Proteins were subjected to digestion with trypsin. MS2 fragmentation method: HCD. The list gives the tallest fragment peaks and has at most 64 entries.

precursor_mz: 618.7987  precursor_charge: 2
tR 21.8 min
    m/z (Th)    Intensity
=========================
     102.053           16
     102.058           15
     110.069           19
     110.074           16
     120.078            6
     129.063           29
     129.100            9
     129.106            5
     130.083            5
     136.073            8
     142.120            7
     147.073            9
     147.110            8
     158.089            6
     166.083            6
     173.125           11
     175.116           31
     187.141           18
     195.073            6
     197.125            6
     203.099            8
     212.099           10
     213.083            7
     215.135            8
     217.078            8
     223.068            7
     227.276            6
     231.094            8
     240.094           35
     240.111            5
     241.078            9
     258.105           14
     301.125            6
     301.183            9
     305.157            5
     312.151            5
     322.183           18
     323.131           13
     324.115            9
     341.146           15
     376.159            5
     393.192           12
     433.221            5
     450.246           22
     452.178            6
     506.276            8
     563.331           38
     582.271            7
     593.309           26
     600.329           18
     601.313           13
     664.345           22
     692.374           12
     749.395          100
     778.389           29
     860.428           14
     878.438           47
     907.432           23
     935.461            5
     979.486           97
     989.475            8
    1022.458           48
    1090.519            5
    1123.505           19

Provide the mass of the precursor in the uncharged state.
1235.583 Da. Working: subtract the proton mass 1.00728 from the m/z, then multiply by 2.

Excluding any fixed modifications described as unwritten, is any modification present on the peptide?
No, none.

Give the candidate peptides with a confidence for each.
EQTEGELQFR (0.99)

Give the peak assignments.
450.25 is y3, 563.33 is y4, 692.37 is y5, 749.40 is y6, 878.44 is y7, 979.49 is y8, 433.22 is y3-NH3, 860.43 is y7-H2O, 1090.52 is y9-NH3, 341.15 is b3-H2O

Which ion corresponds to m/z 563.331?
The ion y4 gives the peak at m/z 563.331; it corresponds to the last 4 residues (LQFR), charge 1+.

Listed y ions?
y3, y4, y5, y6, y7 and y8.

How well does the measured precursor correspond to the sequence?
Theoretical m/z = 618.7964, thus error = +3.7 ppm.

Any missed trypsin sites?
Missed cleavages: none.